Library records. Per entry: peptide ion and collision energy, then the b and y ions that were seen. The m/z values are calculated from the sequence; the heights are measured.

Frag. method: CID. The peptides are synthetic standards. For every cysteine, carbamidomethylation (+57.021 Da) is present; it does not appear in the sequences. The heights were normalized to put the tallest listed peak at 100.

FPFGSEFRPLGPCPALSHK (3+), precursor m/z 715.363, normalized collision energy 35
245.13 → 6 (b2)
278.17 → 1 (y5^2)
284.17 → 1 (y2)
371.20 → 3 (y3)
392.20 → 5 (b3)
449.22 → 3 (b4)
455.23 → 3 (y8^2)
484.29 → 3 (y4)
533.26 → 3 (b9^2)
536.25 → 2 (b5)
540.29 → 2 (y10^2)
555.32 → 4 (y5)
588.81 → 4 (y11^2)
589.80 → 5 (b10^2)
618.31 → 6 (b11^2)
652.38 → 10 (y6)
665.29 → 11 (b6)
666.84 → 100 (b12^2)
666.86 → 100 (y12^2)
740.40 → 21 (y13^2)
746.86 → 8 (b13^2)
795.38 → 6 (b14^2)
804.92 → 14 (y14^2)
812.36 → 6 (b7)
812.41 → 6 (y7)
830.90 → 5 (b15^2)
848.44 → 24 (y15^2)
876.95 → 59 (y16^2)
887.44 → 5 (b16^2)
909.46 → 6 (y8)
930.96 → 10 (b17^2)
950.48 → 89 (y17^2)
966.48 → 8 (y9)
968.46 → 4 (b8)
999.01 → 8 (y18^2)
999.49 → 17 (b18^2)
1065.52 → 1 (b9)
1079.57 → 1 (y10)
1176.62 → 1 (y11)
1178.60 → 2 (b10)
1235.62 → 1 (b11)
1332.67 → 1 (b12)
1332.72 → 1 (y12)
1479.79 → 1 (y13)
1608.83 → 1 (y14)
1660.79 → 1 (b15)
1860.91 → 1 (b17)

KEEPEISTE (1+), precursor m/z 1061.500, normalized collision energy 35
336.14 → 1 (y3)
387.19 → 5 (b3)
449.22 → 5 (y4)
484.24 → 2 (b4)
578.27 → 1 (y5)
613.28 → 17 (b5)
675.32 → 100 (y6)
726.37 → 89 (b6)
804.36 → 11 (y7)
813.40 → 39 (b7)
914.45 → 45 (b8)
933.40 → 6 (y8)

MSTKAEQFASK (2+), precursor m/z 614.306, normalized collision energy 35
219.08 → 3 (b2)
234.14 → 11 (y2)
260.13 → 1 (b5^2)
305.18 → 7 (y3)
320.13 → 2 (b3)
355.18 → 1 (y6^2)
388.68 → 1 (b7^2)
448.22 → 5 (b4)
452.25 → 13 (y4)
454.75 → 17 (y8^2)
462.22 → 1 (b8^2)
497.74 → 1 (b9^2)
505.27 → 52 (y9^2)
519.26 → 11 (b5)
541.25 → 3 (b10^2)
548.79 → 25 (y10^2)
580.31 → 17 (y5)
648.30 → 9 (b6)
709.35 → 36 (y6)
776.36 → 9 (b7)
780.39 → 100 (y7)
908.48 → 20 (y8)
923.43 → 6 (b8)
994.47 → 15 (b9)
1009.53 → 12 (y9)
1081.50 → 10 (b10)
1096.56 → 8 (y10)

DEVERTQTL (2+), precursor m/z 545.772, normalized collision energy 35
233.15 → 35 (y2)
245.08 → 43 (b2)
315.15 → 1 (b5^2)
344.15 → 20 (b3)
361.21 → 4 (y3)
365.67 → 1 (b6^2)
374.20 → 2 (y6^2)
423.74 → 24 (y7^2)
429.70 → 3 (b7^2)
462.26 → 24 (y4)
473.19 → 10 (b4)
480.23 → 100 (b8^2)
488.26 → 2 (y8^2)
618.36 → 21 (y5)
629.29 → 20 (b5)
730.34 → 21 (b6)
747.40 → 51 (y6)
846.47 → 40 (y7)
858.40 → 65 (b7)
959.44 → 13 (b8)
975.51 → 1 (y8)

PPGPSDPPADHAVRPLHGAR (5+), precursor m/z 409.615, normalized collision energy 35
147.42 → 1 (y4^3)
152.09 → 1 (y3^2)
175.12 → 1 (y1)
185.11 → 2 (y5^3)
217.46 → 1 (y6^3)
246.16 → 1 (y2)
252.13 → 2 (b3)
277.16 → 1 (y5^2)
302.52 → 1 (y8^3)
303.18 → 1 (y3)
326.20 → 1 (y9^3)
349.19 → 2 (b4)
371.88 → 4 (y10^3)
433.91 → 6 (y12^3)
436.22 → 4 (b5)
440.24 → 1 (y4)
453.28 → 1 (y8^2)
465.57 → 1 (b14^3)
466.26 → 100 (y13^3)
488.79 → 2 (y9^2)
497.92 → 1 (b15^3)
534.74 → 1 (b11^2)
536.95 → 7 (y15^3)
551.25 → 70 (b6)
553.32 → 5 (y5)
557.32 → 2 (y10^2)
565.96 → 2 (y16^3)
570.26 → 1 (b12^2)
581.30 → 1 (b17^3)
598.31 → 1 (y17^3)
600.30 → 1 (b18^3)
617.32 → 1 (y18^3)
648.30 → 1 (b7)
649.67 → 1 (y19^3)
650.36 → 1 (y12^2)
650.37 → 1 (y6)
697.84 → 1 (b14^2)
698.88 → 1 (y13^2)
745.35 → 1 (b8)
747.41 → 1 (y14^2)
804.92 → 1 (y15^2)
806.47 → 1 (y7)
816.39 → 1 (b9)

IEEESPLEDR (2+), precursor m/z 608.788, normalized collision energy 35
175.12 → 1 (y1)
243.13 → 34 (b2)
290.15 → 10 (y2)
315.17 → 3 (y5^2)
358.68 → 2 (y6^2)
372.18 → 11 (b3)
419.19 → 8 (y3)
423.20 → 1 (y7^2)
487.72 → 5 (y8^2)
501.22 → 19 (b4)
532.27 → 2 (y4)
552.25 → 7 (y9^2)
588.25 → 14 (b5)
629.33 → 58 (y5)
685.30 → 1 (b6)
716.36 → 53 (y6)
798.39 → 3 (b7)
845.40 → 29 (y7)
927.43 → 6 (b8)
974.44 → 100 (y8)
1042.46 → 2 (b9)
1103.49 → 6 (y9)

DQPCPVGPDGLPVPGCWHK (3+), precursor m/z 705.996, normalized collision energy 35
244.09 → 5 (b2)
284.17 → 1 (y2)
341.15 → 1 (b3)
344.16 → 1 (y5^2)
392.68 → 4 (y6^2)
442.22 → 1 (y7^2)
470.25 → 1 (y3)
490.74 → 5 (y8^2)
501.18 → 3 (b4)
547.28 → 1 (y9^2)
575.79 → 4 (y10^2)
598.23 → 2 (b5)
630.28 → 4 (y4)
633.31 → 4 (y11^2)
681.83 → 3 (y12^2)
687.30 → 16 (y5)
697.30 → 10 (b6)
710.35 → 1 (y13^2)
754.32 → 2 (b7)
759.88 → 1 (y14^2)
784.36 → 6 (y6)
808.41 → 10 (y15^2)
851.37 → 2 (b8)
883.42 → 2 (y7)
888.42 → 4 (y16^2)
936.95 → 100 (y17^2)
980.48 → 4 (y8)
985.44 → 4 (b18^2)
1023.42 → 2 (b10)
1093.56 → 1 (y9)
1136.50 → 1 (b11)
1150.58 → 1 (y10)
1265.61 → 1 (y11)
1332.63 → 1 (b13)
1419.68 → 1 (y13)
1429.68 → 1 (b14)
1486.70 → 1 (b15)

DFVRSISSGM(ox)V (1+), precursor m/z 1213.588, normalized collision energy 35
362.17 → 1 (b3)
496.21 → 1 (y5)
518.27 → 5 (b4)
605.30 → 1 (b5)
609.29 → 1 (y6)
696.32 → 1 (y7)
718.39 → 3 (b6)
805.42 → 3 (b7)
852.42 → 1 (y8)
892.45 → 2 (b8)
949.47 → 7 (b9)
951.49 → 3 (y9)
1096.51 → 13 (b10)
1098.56 → 100 (y10)

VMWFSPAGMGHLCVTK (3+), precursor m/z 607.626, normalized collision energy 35
174.12 → 1 (y3^2)
231.12 → 3 (b2)
248.16 → 1 (y2)
254.13 → 1 (y4^2)
347.23 → 1 (y3)
379.20 → 1 (y6^2)
407.72 → 1 (y7^2)
417.20 → 2 (b3)
473.24 → 1 (y8^2)
501.75 → 1 (y9^2)
507.26 → 1 (y4)
537.27 → 1 (y10^2)
564.26 → 1 (b4)
585.79 → 3 (y11^2)
601.27 → 1 (b11^2)
620.34 → 1 (y5)
629.31 → 5 (y12^2)
651.30 → 1 (b5)
702.84 → 20 (y13^2)
737.83 → 1 (b13^2)
748.35 → 1 (b6)
757.40 → 1 (y6)
787.36 → 1 (b14^2)
795.88 → 100 (y14^2)
814.42 → 1 (y7)
819.39 → 1 (b7)
837.88 → 1 (b15^2)
861.40 → 3 (y15^2)
876.41 → 1 (b8)
945.46 → 1 (y8)
1002.49 → 1 (y9)
1007.45 → 1 (b9)
1064.47 → 1 (b10)
1073.52 → 1 (y10)
1170.58 → 1 (y11)
1257.61 → 1 (y12)

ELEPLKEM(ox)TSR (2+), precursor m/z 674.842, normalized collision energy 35
243.13 → 3 (b2)
262.15 → 2 (y2)
320.14 → 1 (y5^2)
363.20 → 2 (y3)
372.18 → 3 (b3)
384.19 → 5 (y6^2)
420.23 → 1 (b7^2)
440.73 → 3 (y7^2)
469.23 → 1 (b4)
489.26 → 100 (y8^2)
510.23 → 9 (y4)
553.78 → 15 (y9^2)
582.31 → 3 (b5)
587.79 → 1 (b10^2)
610.32 → 14 (y10^2)
639.28 → 25 (y5)
710.41 → 1 (b6)
767.37 → 17 (y6)
839.45 → 2 (b7)
880.46 → 4 (y7)
977.51 → 58 (y8)
986.49 → 1 (b8)
1087.53 → 1 (b9)
1106.55 → 5 (y9)
1174.57 → 1 (b10)
1219.64 → 1 (y10)

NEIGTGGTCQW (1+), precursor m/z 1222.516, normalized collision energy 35
357.18 → 1 (b3)
414.20 → 1 (b4)
493.19 → 7 (y3)
515.25 → 2 (b5)
572.27 → 1 (b6)
594.23 → 6 (y4)
629.29 → 3 (b7)
651.26 → 8 (y5)
708.28 → 30 (y6)
730.34 → 7 (b8)
809.32 → 19 (y7)
866.35 → 100 (y8)
890.37 → 7 (b9)
979.43 → 70 (y9)
1018.43 → 34 (b10)
1108.47 → 7 (y10)

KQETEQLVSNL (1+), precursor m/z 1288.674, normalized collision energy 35
386.20 → 1 (b3)
432.25 → 1 (y4)
487.25 → 1 (b4)
545.33 → 1 (y5)
616.29 → 9 (b5)
673.39 → 2 (y6)
744.35 → 11 (b6)
802.43 → 1 (y7)
857.44 → 30 (b7)
903.48 → 3 (y8)
956.50 → 100 (b8)
1032.52 → 1 (y9)
1043.54 → 27 (b9)
1157.58 → 40 (b10)
1160.58 → 5 (y10)